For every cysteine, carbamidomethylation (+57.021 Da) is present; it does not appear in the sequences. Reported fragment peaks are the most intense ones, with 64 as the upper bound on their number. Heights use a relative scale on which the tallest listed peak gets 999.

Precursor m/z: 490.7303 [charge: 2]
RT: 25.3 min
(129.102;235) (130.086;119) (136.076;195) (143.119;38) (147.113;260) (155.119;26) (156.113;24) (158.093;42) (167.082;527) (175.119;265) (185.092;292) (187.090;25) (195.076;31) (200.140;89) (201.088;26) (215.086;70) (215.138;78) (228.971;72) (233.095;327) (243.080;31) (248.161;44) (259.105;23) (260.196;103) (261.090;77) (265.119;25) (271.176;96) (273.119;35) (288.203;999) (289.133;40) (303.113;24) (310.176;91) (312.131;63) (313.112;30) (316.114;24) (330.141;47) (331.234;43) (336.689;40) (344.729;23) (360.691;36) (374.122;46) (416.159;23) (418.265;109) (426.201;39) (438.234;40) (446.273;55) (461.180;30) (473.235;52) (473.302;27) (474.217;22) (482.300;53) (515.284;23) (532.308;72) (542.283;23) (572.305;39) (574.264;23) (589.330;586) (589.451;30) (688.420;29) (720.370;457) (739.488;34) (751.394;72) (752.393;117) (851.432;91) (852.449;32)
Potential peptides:
- EMMGNSALK, high, 99%
Chemical formula: C39H69N11O14S2
Precursor error: -0.7 ppm
Backbone bonds with an ion: 7 of 8
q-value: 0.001
Measured neutral mass: 979.446 Da
Order not shown by the fragments: E1-M2
Peaks accounted for:
129.102 → y1-H2O
130.086 → y1-NH3
147.113 → y1
233.095 → a2
243.080 → b2-H2O
259.105 → internal GNS
260.196 → y2
261.090 → b2
273.119 → internal NSA
303.113 → internal MGN
330.141 → internal GNSA
331.234 → y3
360.691 → y7²⁺
374.122 → b3-H2O
418.265 → y4
515.284 → y5-NH3
532.308 → y5
572.305 → y6-NH3
589.330 → y6
720.370 → y7

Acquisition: Experimental condition: organism: Metallosphaera javensis; material: whole cells; treatment: none (host monoculture). Cleaved with trypsin. Measured on Orbitrap Exploris 480 (HCD).